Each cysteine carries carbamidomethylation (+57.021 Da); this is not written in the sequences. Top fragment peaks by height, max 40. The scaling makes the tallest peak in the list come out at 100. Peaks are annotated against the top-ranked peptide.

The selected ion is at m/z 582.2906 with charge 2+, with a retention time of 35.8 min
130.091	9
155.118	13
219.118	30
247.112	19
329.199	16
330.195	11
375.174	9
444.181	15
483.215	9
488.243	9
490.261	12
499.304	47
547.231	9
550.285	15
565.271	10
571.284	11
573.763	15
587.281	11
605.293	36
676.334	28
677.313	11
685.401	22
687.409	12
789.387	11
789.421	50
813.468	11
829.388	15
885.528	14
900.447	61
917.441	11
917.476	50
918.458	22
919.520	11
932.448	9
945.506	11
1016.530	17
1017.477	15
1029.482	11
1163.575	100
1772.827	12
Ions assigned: 219.118 = a2 | 247.112 = b2 | 375.174 = b3 | 490.261 = y4 | 587.281 = y5-18 | 605.293 = y5 | 676.334 = y6 | 789.421 = y7 | 900.447 = y8-17 | 917.476 = y8 | 1016.530 = y9 | 1017.477 = b9 | 1163.575 = prec
Proposed sequence: M[+15.9949]VQLADQSQK
Reliability: 99%
Mods: oxidation on M1 | Chemical formula: C47H82N14O18S | Monoisotopic mass: 1162.5652 Da | Mass error: +1.2 ppm | Intensity explained: 54% | Cleavages seen: 7 of 9 | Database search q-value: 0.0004 | Order not shown by the fragments: Q7-Q9

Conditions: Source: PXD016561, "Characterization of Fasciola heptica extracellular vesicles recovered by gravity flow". Sample origin: Fasciola hepatica. Experimental condition: material: extracellular vesicles from excretory-secretory products; time: adult stage, 5 h culture; extract: gravity flow dialysis isolation. Protease for the digest: trypsin.